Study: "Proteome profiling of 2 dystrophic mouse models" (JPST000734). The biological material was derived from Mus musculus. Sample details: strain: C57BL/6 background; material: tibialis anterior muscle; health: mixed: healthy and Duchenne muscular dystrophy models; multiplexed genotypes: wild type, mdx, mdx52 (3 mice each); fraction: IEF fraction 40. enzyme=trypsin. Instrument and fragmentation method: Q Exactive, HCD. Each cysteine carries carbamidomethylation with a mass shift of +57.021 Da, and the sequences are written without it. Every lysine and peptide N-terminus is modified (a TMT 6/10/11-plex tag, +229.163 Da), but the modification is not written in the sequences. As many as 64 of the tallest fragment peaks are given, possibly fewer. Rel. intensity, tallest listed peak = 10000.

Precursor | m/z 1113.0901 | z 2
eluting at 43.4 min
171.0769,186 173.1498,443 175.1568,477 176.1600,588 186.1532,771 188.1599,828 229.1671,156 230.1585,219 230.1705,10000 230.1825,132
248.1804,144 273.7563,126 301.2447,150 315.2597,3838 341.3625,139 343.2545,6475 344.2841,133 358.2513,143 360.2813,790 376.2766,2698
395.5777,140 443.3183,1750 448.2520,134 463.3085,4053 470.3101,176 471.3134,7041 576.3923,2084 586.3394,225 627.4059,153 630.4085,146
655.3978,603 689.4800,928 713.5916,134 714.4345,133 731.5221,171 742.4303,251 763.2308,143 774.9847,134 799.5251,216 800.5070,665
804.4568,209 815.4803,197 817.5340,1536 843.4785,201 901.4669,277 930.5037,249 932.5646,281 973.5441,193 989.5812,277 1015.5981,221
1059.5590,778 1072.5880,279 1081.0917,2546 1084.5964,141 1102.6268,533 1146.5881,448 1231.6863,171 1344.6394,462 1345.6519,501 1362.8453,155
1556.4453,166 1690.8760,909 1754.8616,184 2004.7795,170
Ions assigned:
376.2766,y1 +K
463.3085,y2 +S
576.3923,y3 +L
689.4800,y4 +L
817.5340,y5 +Q
932.5646,y6 +D
1754.8616,y14
343.2545,b1 +L
471.3134,b2 +Q
655.3978,b4 +PS
742.4303,b5 +S
843.4785,b6 +T
930.5037,b7 +S
1059.5590,b8 +E
1146.5881,b9 +S
799.5251,y5-H2O
800.5070,y5-NH3
1015.5981,y7-CH4SO
1102.6268,y8-CH4SO
1690.8760,y14-CH4SO
315.2597,a1
443.3183,a2
627.4059,a4
714.4345,a5
815.4803,a6
1081.0917,precursor-CH4SO^2
230.1705,cleaved tag
Assignment: LQPSSTSESM[+15.9949]DQLLSK, probability 0.99
Theoretical neutral mass: 2224.1663 Da; Error: -0.3 ppm; Explained intensity: 83%; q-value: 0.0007; From protein: Ataxin-2 (Atxn2, O70305); Protein positions: 775-790; Protein's organism: Mus musculus; Residues the ladder does not order: P3-S4